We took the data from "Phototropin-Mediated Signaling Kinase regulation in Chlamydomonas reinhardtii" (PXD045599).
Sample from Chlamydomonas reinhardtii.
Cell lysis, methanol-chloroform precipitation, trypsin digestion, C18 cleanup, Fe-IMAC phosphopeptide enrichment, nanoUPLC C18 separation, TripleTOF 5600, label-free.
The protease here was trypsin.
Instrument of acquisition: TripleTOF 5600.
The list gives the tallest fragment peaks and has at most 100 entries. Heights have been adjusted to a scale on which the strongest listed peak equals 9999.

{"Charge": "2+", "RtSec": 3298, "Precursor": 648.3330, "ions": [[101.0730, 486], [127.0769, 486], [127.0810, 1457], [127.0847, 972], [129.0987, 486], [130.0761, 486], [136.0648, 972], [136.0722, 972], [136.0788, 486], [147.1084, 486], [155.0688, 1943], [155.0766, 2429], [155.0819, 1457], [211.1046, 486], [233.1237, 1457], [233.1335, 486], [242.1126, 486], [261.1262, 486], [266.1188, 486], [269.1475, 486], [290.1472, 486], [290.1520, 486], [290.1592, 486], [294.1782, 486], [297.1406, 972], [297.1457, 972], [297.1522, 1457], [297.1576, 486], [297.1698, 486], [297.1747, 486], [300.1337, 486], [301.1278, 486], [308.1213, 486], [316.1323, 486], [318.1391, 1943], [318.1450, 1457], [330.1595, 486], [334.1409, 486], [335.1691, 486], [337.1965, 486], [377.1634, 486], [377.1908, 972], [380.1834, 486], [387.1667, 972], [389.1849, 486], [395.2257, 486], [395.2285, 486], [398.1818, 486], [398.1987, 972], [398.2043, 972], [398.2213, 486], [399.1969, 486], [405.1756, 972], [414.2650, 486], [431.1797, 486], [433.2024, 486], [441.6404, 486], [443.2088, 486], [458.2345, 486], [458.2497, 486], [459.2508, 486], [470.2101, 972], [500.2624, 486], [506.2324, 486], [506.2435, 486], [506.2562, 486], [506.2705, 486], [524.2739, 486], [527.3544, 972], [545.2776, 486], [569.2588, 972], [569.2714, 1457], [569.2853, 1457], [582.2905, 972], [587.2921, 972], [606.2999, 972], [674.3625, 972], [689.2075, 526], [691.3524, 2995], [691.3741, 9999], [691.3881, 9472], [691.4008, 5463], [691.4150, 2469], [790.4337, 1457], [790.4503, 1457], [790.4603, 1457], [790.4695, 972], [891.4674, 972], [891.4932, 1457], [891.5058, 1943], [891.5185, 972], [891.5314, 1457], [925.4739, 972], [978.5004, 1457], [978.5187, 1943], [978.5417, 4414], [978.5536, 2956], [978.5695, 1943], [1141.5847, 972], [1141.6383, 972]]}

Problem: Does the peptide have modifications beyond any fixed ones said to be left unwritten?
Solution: No, nothing to report.

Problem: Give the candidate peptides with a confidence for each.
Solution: GPYSTVPAQTFK
Confidence: confident

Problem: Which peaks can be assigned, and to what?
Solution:
- a2, 127.0847
- b2, 155.0819
- a3, 290.1520
- y2, 294.1782
- int. PAQ, 297.1576
- b3-H2O, 300.1337
- b3, 318.1450
- b4-H2O, 387.1667
- y3, 395.2285
- int. PAQT, 398.2043
- b4, 405.1756
- b5, 506.2324
- y4-NH3, 506.2562
- b6-H2O, 587.2921
- y6-NH3, 674.3625
- y6, 691.3741
- y7, 790.4503
- y8, 891.4932
- y9, 978.5187
- y10, 1141.5847

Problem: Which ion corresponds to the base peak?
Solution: The signal at m/z 691.3741 is annotated y6: the last 6 residues (PAQTFK), charge 1+.

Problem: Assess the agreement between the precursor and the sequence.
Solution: Calc. m/z 648.3352, error -3.3 ppm.

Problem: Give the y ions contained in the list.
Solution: y2, y3, y6, y7, y8, y9 and y10.

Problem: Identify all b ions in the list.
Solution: b2, b3, b4 and b5.